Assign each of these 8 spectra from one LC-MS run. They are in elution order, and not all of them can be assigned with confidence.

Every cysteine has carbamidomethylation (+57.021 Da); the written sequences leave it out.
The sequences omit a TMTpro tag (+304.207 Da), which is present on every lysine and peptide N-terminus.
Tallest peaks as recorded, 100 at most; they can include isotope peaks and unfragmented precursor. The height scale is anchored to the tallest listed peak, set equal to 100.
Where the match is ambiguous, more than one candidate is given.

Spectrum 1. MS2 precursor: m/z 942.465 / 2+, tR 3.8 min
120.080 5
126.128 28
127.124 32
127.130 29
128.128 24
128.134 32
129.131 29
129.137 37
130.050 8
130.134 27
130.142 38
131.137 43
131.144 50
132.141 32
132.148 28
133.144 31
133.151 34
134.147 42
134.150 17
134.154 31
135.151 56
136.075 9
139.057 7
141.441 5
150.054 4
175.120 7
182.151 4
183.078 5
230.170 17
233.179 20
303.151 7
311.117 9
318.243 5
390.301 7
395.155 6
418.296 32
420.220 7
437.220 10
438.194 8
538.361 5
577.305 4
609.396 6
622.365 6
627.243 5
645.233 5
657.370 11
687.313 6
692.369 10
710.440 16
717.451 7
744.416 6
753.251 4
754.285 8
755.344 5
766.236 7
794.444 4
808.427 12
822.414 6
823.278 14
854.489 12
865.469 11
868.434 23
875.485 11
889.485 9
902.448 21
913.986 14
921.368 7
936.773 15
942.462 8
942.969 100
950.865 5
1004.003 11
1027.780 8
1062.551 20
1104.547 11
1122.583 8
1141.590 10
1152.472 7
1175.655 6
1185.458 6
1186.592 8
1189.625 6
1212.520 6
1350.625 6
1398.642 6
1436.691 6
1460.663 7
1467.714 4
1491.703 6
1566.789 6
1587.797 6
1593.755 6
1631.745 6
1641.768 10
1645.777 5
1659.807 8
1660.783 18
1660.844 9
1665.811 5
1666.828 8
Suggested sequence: none found

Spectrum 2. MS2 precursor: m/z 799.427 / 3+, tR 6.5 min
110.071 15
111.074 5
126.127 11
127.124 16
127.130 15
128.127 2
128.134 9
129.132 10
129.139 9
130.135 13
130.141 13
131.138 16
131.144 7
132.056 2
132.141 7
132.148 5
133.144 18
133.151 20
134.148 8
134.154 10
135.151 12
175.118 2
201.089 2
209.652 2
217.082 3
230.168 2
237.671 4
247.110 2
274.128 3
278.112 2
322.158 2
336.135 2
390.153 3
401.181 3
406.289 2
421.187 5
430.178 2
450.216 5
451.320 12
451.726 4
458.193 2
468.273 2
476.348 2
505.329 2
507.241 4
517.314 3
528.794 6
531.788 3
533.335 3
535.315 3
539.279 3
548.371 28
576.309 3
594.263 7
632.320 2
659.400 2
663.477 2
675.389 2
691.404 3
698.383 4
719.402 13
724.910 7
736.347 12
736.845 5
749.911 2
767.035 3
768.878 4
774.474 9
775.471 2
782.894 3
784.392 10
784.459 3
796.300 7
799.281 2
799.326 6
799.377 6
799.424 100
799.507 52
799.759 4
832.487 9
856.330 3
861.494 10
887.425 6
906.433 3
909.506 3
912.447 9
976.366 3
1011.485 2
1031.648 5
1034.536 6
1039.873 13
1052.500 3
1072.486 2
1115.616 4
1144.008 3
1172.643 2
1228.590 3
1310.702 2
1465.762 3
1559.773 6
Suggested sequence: EVWIPGEGHPESPEPK
P(correct): 0.99
Also possible: none
PTMs: only the fixed ones
Organism: Homo sapiens
Marked peaks:
  451.320 y1
  548.371 y2
  774.474 y4
  861.494 y5
  782.894 y12++
  533.335 b2
  719.402 b3
  832.487 b4
  1115.616 b7
  1172.643 b8
  659.400 y3-H2O
  505.329 a2
  691.404 a3
  799.424 p+++
  110.071 imm. H
  126.127 reporter
  127.124 reporter
  127.130 reporter
  128.127 reporter
  128.134 reporter
  129.132 reporter
  129.139 reporter
  130.135 reporter
  130.141 reporter
  131.138 reporter
  131.144 reporter
  132.141 reporter
  132.148 reporter
  133.144 reporter
  133.151 reporter
  134.148 reporter
  134.154 reporter
  135.151 reporter
  775.471 y4 isotope
  799.759 p+++ isotope

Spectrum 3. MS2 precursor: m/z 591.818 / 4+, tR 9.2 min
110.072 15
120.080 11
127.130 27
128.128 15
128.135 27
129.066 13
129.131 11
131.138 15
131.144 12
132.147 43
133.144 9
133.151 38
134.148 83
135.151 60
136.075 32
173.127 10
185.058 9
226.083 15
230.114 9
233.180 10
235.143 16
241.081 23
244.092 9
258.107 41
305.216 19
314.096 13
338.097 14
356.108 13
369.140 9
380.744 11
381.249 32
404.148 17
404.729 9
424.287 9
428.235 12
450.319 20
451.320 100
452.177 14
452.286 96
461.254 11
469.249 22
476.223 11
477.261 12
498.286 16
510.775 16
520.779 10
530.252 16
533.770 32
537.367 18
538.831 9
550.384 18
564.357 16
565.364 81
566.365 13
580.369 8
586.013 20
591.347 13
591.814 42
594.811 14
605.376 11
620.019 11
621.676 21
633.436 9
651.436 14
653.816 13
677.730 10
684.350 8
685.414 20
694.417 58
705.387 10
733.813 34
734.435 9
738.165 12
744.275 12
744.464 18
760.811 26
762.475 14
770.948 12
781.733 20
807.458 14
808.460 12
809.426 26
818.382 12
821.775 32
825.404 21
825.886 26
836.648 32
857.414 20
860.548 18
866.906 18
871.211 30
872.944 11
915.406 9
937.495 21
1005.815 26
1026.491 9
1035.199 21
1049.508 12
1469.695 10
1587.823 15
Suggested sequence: FIENEEQEYVQTVK
P(correct): 0.99
Also possible: none
PTMs: only the fixed ones
Organism: Homo sapiens
Marked peaks:
  451.320 y1
  550.384 y2
  651.436 y3
  452.286 b1
  565.364 b2
  694.417 b3
  937.495 b5
  633.436 y3-H2O
  762.475 y4-NH3
  381.249 y4-H2O++
  860.548 y5-H2O
  705.387 y9-H2O++
  1049.508 b6-NH3
  1469.695 b9-NH3
  424.287 a1
  537.367 a2
  120.080 imm. F
  136.075 imm. Y
  305.216 intact tag
  127.130 reporter
  128.128 reporter
  128.135 reporter
  129.131 reporter
  131.138 reporter
  131.144 reporter
  132.147 reporter
  133.144 reporter
  133.151 reporter
  134.148 reporter
  135.151 reporter
  566.365 b2 isotope

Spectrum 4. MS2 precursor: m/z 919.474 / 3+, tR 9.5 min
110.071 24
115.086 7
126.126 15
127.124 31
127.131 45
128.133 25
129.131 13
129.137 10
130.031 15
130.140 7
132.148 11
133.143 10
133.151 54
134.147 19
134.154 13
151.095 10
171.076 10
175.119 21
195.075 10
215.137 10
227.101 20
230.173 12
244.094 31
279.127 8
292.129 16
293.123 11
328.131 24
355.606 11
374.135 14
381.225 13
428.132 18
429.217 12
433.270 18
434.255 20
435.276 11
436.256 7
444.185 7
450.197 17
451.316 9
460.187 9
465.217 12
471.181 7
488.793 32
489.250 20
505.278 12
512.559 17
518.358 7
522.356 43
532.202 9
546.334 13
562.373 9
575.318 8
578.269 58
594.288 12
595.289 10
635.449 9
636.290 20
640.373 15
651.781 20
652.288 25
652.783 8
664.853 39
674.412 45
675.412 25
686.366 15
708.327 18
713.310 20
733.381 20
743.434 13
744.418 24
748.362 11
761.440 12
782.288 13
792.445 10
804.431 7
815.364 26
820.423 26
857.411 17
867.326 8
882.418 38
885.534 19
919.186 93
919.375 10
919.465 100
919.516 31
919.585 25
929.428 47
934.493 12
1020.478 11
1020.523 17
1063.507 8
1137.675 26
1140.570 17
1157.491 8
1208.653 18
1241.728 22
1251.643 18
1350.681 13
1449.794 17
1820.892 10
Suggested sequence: EHENDPEM[Oxidation]LVDLQYSLAK selected as M+1
P(correct): 0.98
Also possible: none
PTMs: oxidation on M8
Organism: Homo sapiens
Marked peaks:
  451.316 y1
  522.356 y2
  635.449 y3
  885.534 y5
  1241.728 y8
  434.255 b1
  929.428 b5
  465.217 b5++
  578.269 b7++
  651.781 b8++
  708.327 b9++
  815.364 b11++
  792.445 y11-NH3++
  374.135 int. PEM[Oxidation]
  110.071 imm. H
  126.126 reporter
  127.124 reporter
  127.131 reporter
  128.133 reporter
  129.131 reporter
  129.137 reporter
  130.140 reporter
  132.148 reporter
  133.143 reporter
  133.151 reporter
  134.147 reporter
  134.154 reporter
  652.288 b8++ isotope
  652.783 b8++ 2nd isotope

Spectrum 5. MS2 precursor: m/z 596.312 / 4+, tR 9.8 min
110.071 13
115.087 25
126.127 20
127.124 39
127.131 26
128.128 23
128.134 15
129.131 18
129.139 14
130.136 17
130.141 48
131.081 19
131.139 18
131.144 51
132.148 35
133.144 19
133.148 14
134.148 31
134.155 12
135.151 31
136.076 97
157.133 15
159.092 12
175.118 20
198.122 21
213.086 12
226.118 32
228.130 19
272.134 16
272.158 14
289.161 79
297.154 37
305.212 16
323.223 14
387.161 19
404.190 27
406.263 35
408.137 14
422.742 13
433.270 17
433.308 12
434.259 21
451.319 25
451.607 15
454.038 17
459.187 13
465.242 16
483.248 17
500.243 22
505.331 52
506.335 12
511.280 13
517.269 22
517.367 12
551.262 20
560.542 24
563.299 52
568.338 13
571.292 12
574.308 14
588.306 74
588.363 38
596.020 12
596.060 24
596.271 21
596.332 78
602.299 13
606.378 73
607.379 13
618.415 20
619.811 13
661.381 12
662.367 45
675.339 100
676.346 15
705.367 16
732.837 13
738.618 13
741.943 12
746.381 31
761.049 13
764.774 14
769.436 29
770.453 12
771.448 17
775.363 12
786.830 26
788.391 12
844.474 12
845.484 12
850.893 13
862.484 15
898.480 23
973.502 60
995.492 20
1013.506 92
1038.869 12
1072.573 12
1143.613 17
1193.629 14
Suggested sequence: TVTYEDPQAVGGLASALDNR selected as M+1
P(correct): 0.99
Also possible: none
PTMs: only the fixed ones
Organism: Homo sapiens
Marked peaks:
  175.118 y1
  289.161 y2
  404.190 y3
  517.269 y4
  588.306 y5
  675.339 y6
  746.381 y7
  973.502 y10
  1072.573 y11
  1143.613 y12
  406.263 b1
  505.331 b2
  606.378 b3
  769.436 b4
  898.480 b5
  1013.506 b6
  272.134 y2-NH3
  387.161 y3-NH3
  500.243 y4-NH3
  571.292 y5-NH3
  563.299 y12-H2O++
  588.363 b3-H2O
  995.492 b6-H2O
  596.060 p++++
  198.122 int. PQ-CO
  213.086 int. DP
  226.118 int. PQ
  272.158 int. LAS
  297.154 int. PQA
  408.137 int. YED
  136.076 imm. Y
  305.212 intact tag
  126.127 reporter
  127.124 reporter
  127.131 reporter
  128.128 reporter
  128.134 reporter
  129.131 reporter
  129.139 reporter
  130.136 reporter
  130.141 reporter
  131.139 reporter
  131.144 reporter
  132.148 reporter
  133.144 reporter
  133.148 reporter
  134.148 reporter
  134.155 reporter
  135.151 reporter
  506.335 b2 isotope
  607.379 b3 isotope
  676.346 y6 isotope

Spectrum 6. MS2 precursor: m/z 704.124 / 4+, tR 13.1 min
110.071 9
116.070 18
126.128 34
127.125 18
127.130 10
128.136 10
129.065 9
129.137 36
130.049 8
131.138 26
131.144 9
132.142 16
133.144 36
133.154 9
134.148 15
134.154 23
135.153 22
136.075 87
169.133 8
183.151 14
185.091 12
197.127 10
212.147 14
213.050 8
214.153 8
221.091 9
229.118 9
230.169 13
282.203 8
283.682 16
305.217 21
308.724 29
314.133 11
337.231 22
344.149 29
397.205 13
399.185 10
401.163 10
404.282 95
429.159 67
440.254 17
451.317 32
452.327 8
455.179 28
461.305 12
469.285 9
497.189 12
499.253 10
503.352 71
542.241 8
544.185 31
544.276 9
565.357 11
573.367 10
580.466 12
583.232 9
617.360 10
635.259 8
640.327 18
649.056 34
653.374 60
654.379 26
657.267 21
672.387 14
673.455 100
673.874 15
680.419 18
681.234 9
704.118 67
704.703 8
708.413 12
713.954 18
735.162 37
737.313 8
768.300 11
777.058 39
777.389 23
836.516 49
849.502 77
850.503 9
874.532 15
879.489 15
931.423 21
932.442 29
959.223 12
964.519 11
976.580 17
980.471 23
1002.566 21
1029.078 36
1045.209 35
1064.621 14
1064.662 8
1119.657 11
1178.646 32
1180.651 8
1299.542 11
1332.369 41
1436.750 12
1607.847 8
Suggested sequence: VVLGYLDDPSEDIQDPVSDK selected as M+1
P(correct): 0.99
Also possible: none
PTMs: only the fixed ones
Organism: Homo sapiens
Marked peaks:
  451.317 y1
  283.682 y2++
  653.374 y3
  849.502 y5
  964.519 y6
  932.442 y14++
  404.282 b1
  503.352 b2
  673.455 b4
  836.516 b5
  1064.621 b7
  980.471 y15-NH3++
  314.133 int. PSE
  399.185 int. DPVS
  429.159 int. DPSE
  542.241 int. PSEDI
  136.075 imm. Y
  126.128 reporter
  127.125 reporter
  127.130 reporter
  128.136 reporter
  129.137 reporter
  131.138 reporter
  131.144 reporter
  132.142 reporter
  133.144 reporter
  133.154 reporter
  134.148 reporter
  134.154 reporter
  135.153 reporter
  654.379 y3 isotope
  850.503 y5 isotope

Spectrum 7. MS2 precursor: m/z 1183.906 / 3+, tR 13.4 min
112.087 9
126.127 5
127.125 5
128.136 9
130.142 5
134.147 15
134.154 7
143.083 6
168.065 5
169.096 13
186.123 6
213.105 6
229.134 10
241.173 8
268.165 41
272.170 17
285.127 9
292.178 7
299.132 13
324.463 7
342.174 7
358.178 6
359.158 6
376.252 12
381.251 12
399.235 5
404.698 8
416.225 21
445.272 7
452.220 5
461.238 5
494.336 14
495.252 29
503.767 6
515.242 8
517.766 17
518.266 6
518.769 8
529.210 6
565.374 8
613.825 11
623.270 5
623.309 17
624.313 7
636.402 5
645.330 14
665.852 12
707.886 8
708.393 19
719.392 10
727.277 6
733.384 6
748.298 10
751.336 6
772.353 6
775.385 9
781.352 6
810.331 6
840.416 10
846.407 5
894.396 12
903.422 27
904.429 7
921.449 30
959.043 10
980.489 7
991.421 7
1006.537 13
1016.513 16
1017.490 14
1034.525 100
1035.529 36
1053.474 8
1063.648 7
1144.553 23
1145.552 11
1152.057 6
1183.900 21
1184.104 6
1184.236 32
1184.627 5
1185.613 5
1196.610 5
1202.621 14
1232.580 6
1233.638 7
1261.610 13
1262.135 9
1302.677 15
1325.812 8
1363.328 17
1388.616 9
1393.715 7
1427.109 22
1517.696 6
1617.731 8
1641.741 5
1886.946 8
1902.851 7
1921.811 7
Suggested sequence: ACSPSNIPAVIITDMGTQEDGALEETQGSPR selected as M+1
P(correct): 0.90
Also possible: none
PTMs: only the fixed ones
Organism: Homo sapiens
Marked peaks:
  272.170 y2
  416.225 y4
  645.330 y6
  903.422 y8
  452.220 y8++
  1016.513 y9
  1144.553 y11
  1388.616 y13
  1617.731 y15
  376.252 b1
  623.309 b3
  921.449 b6
  1034.525 b7
  1202.621 b9
  342.174 y3-NH3
  894.396 y17-H2O++
  1902.851 y18-H2O
  1017.490 b7-NH3
  1185.613 b9-NH3
  1006.537 a7
  268.165 int. PAV
  299.132 int. PSN
  359.158 int. TQE
  381.251 int. IPAV
  494.336 int. PAVII
  112.087 imm. R-NH3
  126.127 reporter
  127.125 reporter
  128.136 reporter
  130.142 reporter
  134.147 reporter
  134.154 reporter
  624.313 b3 isotope
  904.429 y8 isotope
  1035.529 b7 isotope
  1145.552 y11 isotope

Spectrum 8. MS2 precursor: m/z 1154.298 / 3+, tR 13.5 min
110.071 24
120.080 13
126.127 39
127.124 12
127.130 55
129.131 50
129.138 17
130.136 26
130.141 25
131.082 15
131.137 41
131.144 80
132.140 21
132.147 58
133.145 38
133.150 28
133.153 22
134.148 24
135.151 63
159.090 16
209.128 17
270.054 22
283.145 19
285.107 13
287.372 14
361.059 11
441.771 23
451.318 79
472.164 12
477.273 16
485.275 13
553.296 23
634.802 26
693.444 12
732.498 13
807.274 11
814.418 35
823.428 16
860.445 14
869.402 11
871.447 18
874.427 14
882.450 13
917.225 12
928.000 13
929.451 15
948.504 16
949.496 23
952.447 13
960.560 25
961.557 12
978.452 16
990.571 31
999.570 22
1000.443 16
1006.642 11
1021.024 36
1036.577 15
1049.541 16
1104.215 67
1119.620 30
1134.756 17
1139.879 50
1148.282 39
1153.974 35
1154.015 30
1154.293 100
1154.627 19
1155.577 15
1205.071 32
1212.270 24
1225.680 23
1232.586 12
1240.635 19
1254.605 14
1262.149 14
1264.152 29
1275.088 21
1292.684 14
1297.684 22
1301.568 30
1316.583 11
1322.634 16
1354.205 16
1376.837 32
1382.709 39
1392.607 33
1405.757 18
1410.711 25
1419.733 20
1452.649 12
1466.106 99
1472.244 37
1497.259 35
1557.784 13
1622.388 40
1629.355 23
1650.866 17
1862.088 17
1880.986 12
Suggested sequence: GDLETQTQLEHARIGELEQ[Deamidated]SLLLEK selected as M+1
P(correct): 0.30
Also possible: GDLETQTQLEHARIGELEQSLLLEK selected as M+2, probability 0.25
A deamidated peptide is hard to tell from a heavier isotope of the unmodified one.
Marked peaks, taking the likeliest candidate:
  451.318 y1
  693.444 y3
  1006.642 y6
  948.504 b6
  1049.541 b7
  1419.733 b10
  814.418 b12++
  1262.149 b20-H2O++
  1148.282 p-NH3+++
  110.071 imm. H
  126.127 reporter
  127.124 reporter
  127.130 reporter
  129.131 reporter
  129.138 reporter
  130.136 reporter
  130.141 reporter
  131.137 reporter
  131.144 reporter
  132.140 reporter
  132.147 reporter
  133.145 reporter
  133.150 reporter
  133.153 reporter
  134.148 reporter
  135.151 reporter

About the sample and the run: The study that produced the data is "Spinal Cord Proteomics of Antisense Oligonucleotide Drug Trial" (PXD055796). Sample organism: Homo sapiens. For digestion, trypsin was used. Note that the data were acquired on Orbitrap Astral with HCD fragmentation.